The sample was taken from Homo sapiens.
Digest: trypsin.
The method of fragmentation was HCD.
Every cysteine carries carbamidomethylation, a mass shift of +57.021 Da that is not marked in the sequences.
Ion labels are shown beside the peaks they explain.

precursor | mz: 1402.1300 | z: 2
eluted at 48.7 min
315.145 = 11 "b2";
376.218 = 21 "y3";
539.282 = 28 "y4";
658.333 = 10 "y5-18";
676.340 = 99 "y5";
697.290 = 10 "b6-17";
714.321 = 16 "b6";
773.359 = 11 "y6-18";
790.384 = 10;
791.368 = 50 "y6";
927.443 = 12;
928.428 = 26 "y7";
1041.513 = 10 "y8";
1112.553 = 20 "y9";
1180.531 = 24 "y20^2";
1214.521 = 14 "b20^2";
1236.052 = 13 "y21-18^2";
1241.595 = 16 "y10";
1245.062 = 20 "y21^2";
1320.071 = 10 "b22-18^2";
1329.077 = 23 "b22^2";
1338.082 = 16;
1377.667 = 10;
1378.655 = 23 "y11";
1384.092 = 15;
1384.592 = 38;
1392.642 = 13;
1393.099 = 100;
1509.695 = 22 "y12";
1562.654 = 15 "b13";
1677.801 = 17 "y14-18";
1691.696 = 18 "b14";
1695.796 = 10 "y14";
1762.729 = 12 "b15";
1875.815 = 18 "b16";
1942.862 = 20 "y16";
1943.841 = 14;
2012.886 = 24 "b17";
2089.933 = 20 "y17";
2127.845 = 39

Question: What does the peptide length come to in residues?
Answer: Residues: 23.

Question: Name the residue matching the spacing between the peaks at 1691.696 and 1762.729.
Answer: The match is alanine (A): gap 71.033, residue mass 71.037.

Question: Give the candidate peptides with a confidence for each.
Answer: WQEGNVFSCSVMHEALHN[+0.9840]HYTQK
P(correct): 0.90

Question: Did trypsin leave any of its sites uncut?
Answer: It has none.

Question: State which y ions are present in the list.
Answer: y3, y4, y5, y6, y7, y8, y9, y10, y11, y12, y14, y16, y17, y20 and y21.

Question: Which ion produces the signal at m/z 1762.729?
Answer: m/z 1762.729 is labelled b15, which refers to the first 15 residues (WQEGNVFSCSVMHEA), charge 1+.